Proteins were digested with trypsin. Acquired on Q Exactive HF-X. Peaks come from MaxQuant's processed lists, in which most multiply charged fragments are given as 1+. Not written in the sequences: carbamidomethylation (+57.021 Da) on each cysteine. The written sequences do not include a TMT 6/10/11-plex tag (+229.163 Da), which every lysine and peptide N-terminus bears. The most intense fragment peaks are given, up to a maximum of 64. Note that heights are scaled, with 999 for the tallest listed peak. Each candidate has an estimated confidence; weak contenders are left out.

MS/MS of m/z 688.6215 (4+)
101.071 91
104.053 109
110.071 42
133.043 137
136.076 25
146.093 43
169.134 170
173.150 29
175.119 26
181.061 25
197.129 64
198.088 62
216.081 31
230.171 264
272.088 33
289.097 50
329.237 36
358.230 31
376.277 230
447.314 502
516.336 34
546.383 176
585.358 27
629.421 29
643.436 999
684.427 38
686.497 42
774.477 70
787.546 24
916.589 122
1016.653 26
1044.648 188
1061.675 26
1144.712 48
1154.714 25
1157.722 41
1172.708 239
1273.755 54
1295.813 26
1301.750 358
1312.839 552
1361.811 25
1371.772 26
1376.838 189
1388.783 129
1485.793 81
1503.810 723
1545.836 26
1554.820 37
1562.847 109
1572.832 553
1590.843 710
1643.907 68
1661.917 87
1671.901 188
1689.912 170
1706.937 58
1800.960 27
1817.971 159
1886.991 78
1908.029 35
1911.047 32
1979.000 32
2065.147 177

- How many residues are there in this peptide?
  18 residues in total.

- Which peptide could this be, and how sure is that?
  #1 VKTEQQESDSVQCMPVAK (confidence 99%)

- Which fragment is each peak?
  376.277 y1, 447.314 y2, 546.383 y3, 643.436 y4, 774.477 y5, 329.237 b1, 686.497 b2, 787.546 b3, 916.589 b4, 1044.648 b5, 1172.708 b6, 1301.750 b7, 1388.783 b8, 1503.810 b9, 1590.843 b10, 1689.912 b11, 1817.971 b12, 1485.793 b9-H2O, 1572.832 b10-H2O, 1671.901 b11-H2O, 1016.653 a5, 1144.712 a6, 1273.755 a7, 1562.847 a10, 1661.917 a11, 169.134 int. PV-CO, 197.129 int. PV, 289.097 int. QC, 101.071 immonium Q, 104.053 immonium M, 133.043 immonium C(cam), 230.171 cleaved tag

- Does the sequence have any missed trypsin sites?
  Missed after K2; count 1.

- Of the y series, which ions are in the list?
  y1, y2, y3, y4 and y5.

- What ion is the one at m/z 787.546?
  Assignment for m/z 787.546: b3, i.e. the first 3 residues (VKT), charge 1+.